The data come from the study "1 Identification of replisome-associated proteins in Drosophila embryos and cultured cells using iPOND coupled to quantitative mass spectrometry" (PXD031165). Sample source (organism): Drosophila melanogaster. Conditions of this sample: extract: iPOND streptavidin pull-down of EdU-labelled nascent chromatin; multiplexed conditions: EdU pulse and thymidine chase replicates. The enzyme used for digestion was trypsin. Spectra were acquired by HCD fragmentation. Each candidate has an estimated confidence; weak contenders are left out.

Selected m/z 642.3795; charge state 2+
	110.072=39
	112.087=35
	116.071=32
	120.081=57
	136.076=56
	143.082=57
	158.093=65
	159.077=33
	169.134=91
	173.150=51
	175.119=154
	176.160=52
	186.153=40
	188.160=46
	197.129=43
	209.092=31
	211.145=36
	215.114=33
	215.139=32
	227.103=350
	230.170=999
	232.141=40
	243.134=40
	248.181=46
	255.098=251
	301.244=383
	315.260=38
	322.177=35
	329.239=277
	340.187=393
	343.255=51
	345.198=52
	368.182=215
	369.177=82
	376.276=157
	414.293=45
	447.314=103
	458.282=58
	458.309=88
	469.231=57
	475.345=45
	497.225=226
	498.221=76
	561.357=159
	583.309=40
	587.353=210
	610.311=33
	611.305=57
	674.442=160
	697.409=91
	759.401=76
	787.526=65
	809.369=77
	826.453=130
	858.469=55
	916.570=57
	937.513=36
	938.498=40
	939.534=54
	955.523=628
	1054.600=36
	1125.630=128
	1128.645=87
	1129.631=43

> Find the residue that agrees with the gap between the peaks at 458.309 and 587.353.
Between the peaks lies a gap of 129.044, matching glutamate (E), for which the residue mass is 129.043.

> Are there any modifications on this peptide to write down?
Yes. To be listed: a TMT 6/10/11-plex tag on the N-terminus.

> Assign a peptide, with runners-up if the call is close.
* (+229.16)-VPVGDELLGR | high

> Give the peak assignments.
y1 at 175.119 | y2 at 232.141 | y4 at 458.309 | y5 at 587.353 | y7 at 759.401 | y8 at 858.469 | y9 at 955.523 | b1 at 329.239 | b5 at 697.409 | b6 at 826.453 | b7 at 939.534 | y1-NH3 at 158.093 | y2-NH3 at 215.114 | y9-H2O at 937.513 | y9-NH3 at 938.498 | a1 at 301.244 | internal PVGD at 369.177 | internal PVGDE at 498.221 | internal PVGDEL at 611.305 | immonium R-NH3 at 112.087 | tag ion at 230.170